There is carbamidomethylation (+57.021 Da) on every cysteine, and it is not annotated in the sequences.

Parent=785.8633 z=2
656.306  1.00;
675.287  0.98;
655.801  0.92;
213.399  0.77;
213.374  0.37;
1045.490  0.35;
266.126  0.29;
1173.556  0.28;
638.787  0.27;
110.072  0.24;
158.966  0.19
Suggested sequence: YPHQNQKPNCER (0.90)
PTMs: only the fixed ones; Error: +0.9 ppm; Explained intensity: 72%; Bonds covered: 4 of 11; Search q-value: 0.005; Source protein: Uncharacterized protein (DPMN_060103, A0A9D4HFJ8); Precursor neutral mass: 1569.712 Da
Peak identities:
m/z 675.287: y(5)
m/z 1045.490: y(8)
m/z 1173.556: y(9)
m/z 655.801: y(10) 2+
m/z 266.126: int(HQ)
m/z 110.072: immonium H
m/z 656.306: y(10) 2+ 13C

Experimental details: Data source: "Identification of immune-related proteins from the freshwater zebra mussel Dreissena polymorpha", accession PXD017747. Species: Dreissena polymorpha. Cleaved with trypsin. The spectra were recorded on Q Exactive HF.